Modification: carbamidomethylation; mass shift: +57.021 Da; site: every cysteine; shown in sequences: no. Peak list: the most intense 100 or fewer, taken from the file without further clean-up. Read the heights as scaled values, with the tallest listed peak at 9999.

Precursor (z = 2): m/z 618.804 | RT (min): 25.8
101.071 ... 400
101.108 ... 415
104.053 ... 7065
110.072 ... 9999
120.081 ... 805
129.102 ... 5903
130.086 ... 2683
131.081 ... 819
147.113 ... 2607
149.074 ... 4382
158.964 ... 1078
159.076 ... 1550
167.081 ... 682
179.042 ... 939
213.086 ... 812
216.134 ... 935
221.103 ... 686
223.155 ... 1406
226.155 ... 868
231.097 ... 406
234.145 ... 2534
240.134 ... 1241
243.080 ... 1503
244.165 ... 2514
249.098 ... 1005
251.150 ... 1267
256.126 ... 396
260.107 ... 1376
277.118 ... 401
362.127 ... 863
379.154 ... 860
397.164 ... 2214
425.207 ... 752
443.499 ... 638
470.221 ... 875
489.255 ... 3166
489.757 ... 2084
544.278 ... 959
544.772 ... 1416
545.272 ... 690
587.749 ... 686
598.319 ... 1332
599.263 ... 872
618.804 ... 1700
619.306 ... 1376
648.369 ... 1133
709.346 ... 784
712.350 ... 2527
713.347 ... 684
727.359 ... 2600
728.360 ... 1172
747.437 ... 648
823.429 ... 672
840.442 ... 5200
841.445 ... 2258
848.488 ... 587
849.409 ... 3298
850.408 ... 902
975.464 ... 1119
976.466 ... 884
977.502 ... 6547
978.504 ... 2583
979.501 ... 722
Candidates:
* MQHLEQTLSK with a sodium ion in place of a proton (+21.982 Da) (unlocalised): 90%
Matched peaks: 110.072 imm(H), 104.053 imm(M), 977.502 y8, 129.102 y1-H2O, 840.442 y7, 489.255 y8^2, 130.086 y1-NH3, 147.113 y1, 727.359 y6, 978.504 y8 iso1, 234.145 y2, 841.445 y7 iso1, 397.164 b3, 489.757 y8^2 iso1, 618.804 precursor^2, 243.080 b2-NH3, 544.772 y9-NH3^2, 223.155 internal-HL-CO, 260.107 b2, 619.306 precursor^2 iso1, 251.150 internal-HL, 728.360 y6 iso1, 544.278 y9-H2O^2, 216.134 y2-H2O, 379.154 b3-H2O, 709.346 y6-H2O, 979.501 y8 iso2, 545.272 y9-NH3^2 iso1, 101.108 imm(K), 101.071 imm(Q)

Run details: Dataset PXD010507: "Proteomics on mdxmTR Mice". Organism(s): Mus musculus. Sample details: strain: mdxmTR; material: skeletal muscle. The peptides come from proteins digested with trypsin. Run on Q Exactive.